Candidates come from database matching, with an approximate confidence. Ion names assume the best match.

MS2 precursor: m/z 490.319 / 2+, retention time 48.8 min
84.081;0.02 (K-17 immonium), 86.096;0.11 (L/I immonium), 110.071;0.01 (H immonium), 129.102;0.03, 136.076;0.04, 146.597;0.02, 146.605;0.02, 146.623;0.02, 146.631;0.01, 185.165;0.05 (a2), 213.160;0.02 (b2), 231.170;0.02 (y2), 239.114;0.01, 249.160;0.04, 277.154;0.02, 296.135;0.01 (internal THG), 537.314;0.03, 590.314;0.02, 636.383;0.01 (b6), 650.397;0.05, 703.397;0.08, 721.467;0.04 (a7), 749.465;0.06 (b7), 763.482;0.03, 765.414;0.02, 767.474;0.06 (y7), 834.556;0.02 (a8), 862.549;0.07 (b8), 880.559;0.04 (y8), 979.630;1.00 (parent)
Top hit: VLKTHGLLV (confidence 80%) / VILSAHKLV (confidence 15%)
Neutral mass: 978.623 Da

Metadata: In terms of species, the sample is from Homo sapiens. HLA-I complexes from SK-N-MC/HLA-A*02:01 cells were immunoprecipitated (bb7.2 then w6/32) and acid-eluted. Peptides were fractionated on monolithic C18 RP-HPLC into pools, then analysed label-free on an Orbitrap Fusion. Sample conditions: run type: fraction series; strain: SK-N-MC expressing HLA-A*02:01; material: cells; health: Ewing sarcoma; treatment: untreated; extract: HLA class I peptides (bb7.2 immunoprecipitation); fraction: 2. Was there a digestion step? No, the peptides were measured without protease treatment. The mass spectrometer used for acquisition was Orbitrap Fusion.